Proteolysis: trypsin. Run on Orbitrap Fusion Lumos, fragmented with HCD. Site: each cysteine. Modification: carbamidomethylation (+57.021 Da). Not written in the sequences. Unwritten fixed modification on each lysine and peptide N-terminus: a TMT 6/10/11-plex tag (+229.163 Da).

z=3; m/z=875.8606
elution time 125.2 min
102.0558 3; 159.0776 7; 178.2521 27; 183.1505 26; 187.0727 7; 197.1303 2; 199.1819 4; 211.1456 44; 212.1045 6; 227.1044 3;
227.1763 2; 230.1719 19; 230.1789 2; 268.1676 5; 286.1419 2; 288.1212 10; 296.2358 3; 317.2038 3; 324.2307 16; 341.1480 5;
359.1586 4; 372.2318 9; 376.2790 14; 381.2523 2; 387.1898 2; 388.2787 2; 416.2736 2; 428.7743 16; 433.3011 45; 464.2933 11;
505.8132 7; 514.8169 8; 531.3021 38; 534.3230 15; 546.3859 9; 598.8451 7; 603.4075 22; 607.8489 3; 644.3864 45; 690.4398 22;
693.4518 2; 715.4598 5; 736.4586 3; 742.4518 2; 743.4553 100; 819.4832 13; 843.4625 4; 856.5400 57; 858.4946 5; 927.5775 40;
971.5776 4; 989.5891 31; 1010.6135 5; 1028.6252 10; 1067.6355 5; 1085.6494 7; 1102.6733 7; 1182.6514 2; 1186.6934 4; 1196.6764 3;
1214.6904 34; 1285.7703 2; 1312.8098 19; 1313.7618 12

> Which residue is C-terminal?
Lysine, written K.

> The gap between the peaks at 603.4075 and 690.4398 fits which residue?
Delta = 87.0323; match: serine (S) (residue mass 87.0320).

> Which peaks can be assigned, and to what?
y1 +K 376.28; y2 +G 433.30; y3 +I 546.39; y4 +G 603.41; y5 +S 690.44; y6 +E 819.48; y8 +IG 989.59; y9 +I 1102.67; y11 +PL 1312.81; b1 +S 317.20; b2 +V 416.27; b3 +D 531.30; b4 +L 644.39; b5 +V 743.46; b6 +L 856.54; b7 +A 927.58; b8 +T 1028.63; b9 +G 1085.65; b10 +E 1214.69; b11 +V 1313.76; y7-H2O 858.49; y8-H2O 971.58; b8-H2O 1010.61; b9-H2O 1067.64; b10-H2O 1196.68; a2 388.28; a5 715.46; a10 1186.69; a11 1285.77; internal-TG 159.08; internal-PL-CO 183.15; internal-GE 187.07; internal-VP 197.13; internal-LI-CO 199.18; internal-PL 211.15; internal-LI 227.18; internal-GEV 286.14; internal-TGE 288.12; internal-PLI 324.23; internal-ATGE 359.16; internal-TGEV 387.19; imm. E 102.06; intact tag 230.17

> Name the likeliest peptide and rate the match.
1. SVDLVLATGEVPLIIGESGIGK (confidence 0.99)

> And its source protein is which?
AAA ATPase (Dhaf_2042, B8FRU1), residues 9 to 30.

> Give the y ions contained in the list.
y1, y2, y3, y4, y5, y6, y8, y9 and y11.

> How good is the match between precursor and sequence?
Calculation gives m/z 875.8541, hence an error of +7.4 ppm.